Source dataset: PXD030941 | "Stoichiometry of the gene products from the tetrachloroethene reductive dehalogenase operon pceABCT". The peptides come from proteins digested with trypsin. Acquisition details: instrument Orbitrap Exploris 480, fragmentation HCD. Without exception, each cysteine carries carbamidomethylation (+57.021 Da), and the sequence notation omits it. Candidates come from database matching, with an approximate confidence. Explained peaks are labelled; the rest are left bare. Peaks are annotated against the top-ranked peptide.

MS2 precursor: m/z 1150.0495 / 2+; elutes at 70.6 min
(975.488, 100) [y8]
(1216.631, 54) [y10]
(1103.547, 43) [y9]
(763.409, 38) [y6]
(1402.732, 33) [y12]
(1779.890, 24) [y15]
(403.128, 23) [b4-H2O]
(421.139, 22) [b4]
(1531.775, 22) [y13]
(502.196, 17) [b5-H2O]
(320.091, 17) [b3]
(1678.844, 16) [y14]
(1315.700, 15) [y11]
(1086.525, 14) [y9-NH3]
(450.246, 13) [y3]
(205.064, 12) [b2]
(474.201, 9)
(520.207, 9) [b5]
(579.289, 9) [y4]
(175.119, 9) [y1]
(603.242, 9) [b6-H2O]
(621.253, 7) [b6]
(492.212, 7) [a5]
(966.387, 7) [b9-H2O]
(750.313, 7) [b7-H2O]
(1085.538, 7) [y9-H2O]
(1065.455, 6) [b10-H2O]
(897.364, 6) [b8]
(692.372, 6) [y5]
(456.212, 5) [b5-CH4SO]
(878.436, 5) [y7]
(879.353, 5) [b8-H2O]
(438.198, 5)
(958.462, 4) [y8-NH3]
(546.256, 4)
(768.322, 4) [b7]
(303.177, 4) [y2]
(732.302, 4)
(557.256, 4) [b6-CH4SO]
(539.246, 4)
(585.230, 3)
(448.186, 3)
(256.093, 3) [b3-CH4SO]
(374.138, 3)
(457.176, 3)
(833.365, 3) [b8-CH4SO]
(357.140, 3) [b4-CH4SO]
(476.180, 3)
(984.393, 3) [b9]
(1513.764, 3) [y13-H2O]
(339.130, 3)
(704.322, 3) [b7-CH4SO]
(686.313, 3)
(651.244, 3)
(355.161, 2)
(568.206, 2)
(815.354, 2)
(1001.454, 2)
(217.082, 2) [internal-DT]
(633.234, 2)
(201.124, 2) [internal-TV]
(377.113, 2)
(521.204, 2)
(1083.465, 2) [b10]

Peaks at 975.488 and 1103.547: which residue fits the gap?
The gap amounts to 128.059; the matching residue is glutamine (Q) at residue mass 128.059.

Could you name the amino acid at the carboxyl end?
Arginine, i.e. R.

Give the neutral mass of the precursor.
2298.084 Da, the result of (m/z minus 1.00728) times 2.

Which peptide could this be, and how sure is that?
M(ox)GDTVTFESVIQPDALEFQR
Reliability: 99%
Competing matches: none